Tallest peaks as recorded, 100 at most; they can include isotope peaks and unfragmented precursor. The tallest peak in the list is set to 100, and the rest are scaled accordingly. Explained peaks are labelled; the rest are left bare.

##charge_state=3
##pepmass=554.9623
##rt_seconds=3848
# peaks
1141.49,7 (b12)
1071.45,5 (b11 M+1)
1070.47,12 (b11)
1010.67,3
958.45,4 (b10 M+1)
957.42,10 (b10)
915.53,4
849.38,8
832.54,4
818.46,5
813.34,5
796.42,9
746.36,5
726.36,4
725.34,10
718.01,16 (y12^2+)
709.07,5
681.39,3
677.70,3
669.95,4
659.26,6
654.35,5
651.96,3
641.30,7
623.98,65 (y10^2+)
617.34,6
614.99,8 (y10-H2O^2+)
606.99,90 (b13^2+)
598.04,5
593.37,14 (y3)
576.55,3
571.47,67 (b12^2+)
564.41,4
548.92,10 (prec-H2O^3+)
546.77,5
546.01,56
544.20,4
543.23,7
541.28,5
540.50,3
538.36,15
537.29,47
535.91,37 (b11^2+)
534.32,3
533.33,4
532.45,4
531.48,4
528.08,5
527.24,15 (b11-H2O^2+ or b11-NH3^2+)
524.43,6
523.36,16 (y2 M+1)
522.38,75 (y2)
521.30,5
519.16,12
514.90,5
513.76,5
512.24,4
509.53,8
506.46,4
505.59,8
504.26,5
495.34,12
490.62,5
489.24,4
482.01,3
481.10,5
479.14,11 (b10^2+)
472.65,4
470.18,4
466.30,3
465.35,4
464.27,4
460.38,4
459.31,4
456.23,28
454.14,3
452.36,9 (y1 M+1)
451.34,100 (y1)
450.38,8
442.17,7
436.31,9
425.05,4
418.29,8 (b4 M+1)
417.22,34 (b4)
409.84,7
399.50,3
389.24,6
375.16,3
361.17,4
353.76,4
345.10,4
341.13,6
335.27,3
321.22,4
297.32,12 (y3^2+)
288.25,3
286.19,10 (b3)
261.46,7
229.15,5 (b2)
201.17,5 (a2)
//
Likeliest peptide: DLGMPDGEAALAAK[TMTpro]
Assignment confidence: very high, 99%
Mods: a TMTpro tag on K14; Elemental formula: C65[13C]7H120N16[15N]2O24S; Theoretical neutral mass: 1661.8619 Da; Precursor mass error: +1.9 ppm; Source protein: KN motif and ankyrin repeat domain-containing protein 2 (KANK2, Q63ZY3); Residues: 275-288; Species: Homo sapiens; Residues whose order the peaks leave open: D1-L2, P5-A10

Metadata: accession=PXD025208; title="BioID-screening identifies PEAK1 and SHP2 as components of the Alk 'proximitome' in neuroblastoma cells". Taxon: Homo sapiens. Sample conditions: strain: neuroblastoma cell line expressing inducible ALK-BirA*; material: cells; extract: streptavidin pull-down of biotinylated proteins. Enzyme: trypsin. Instrument: Orbitrap Fusion Lumos (fragmentation by CID). Fragment tolerance: 0.5 m/z.